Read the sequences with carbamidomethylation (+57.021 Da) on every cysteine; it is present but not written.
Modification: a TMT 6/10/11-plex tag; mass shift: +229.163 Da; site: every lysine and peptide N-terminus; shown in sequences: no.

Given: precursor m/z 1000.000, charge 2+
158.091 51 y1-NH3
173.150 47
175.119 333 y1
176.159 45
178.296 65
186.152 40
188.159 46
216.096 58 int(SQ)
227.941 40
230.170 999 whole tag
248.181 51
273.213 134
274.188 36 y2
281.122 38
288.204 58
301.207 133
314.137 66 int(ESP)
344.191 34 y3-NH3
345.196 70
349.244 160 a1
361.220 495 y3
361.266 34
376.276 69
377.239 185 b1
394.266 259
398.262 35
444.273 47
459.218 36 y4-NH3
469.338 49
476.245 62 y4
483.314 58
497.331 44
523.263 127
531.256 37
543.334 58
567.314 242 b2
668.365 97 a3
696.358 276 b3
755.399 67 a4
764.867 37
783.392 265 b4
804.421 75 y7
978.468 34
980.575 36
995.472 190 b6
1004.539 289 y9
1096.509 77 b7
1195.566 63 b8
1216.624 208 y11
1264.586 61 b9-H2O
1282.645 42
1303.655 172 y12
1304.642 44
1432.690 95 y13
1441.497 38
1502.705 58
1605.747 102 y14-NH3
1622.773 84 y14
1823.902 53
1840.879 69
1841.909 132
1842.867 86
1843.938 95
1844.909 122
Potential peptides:
#1 FW(kyn)ESPDTVSQLDSVR (prob. 90%)
Elemental formula: C85[13C]4H136N21[15N]O30
Matched intensity: 67%
Cleavages seen: 11 of 14
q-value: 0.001
From protein: SWI/SNF complex subunit SMARCC1 (Smarcc1, P97496)
Residues: 41-55
Protein's organism: Mus musculus
Stretches of unproven order: P5-D6, S9-L11

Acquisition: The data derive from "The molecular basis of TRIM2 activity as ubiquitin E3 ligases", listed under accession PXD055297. Species listed for the study: Homo sapiens and Mus musculus. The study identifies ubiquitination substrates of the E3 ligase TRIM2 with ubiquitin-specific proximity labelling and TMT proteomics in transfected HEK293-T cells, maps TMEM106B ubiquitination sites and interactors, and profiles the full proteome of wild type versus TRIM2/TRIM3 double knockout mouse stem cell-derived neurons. Recorded for this sample: method: TMT isobaric labelling, high pH reversed-phase fractionation, nanoLC-MS/MS DDA; fraction: fraction 11. The peptides result from digestion with trypsin. Method used for fragmentation: HCD.